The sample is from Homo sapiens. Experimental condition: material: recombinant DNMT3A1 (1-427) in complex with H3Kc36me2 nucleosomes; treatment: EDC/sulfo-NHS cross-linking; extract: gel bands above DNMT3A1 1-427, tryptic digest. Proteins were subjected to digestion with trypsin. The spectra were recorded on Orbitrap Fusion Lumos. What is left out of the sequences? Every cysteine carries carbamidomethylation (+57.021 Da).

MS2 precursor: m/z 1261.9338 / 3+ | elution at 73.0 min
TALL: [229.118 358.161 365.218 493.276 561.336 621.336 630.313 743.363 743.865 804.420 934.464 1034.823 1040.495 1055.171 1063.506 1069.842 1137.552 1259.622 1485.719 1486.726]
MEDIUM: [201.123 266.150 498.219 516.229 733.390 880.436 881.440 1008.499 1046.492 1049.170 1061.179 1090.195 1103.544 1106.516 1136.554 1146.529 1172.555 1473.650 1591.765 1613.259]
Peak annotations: nothing assigned
Plausible peptides: unassigned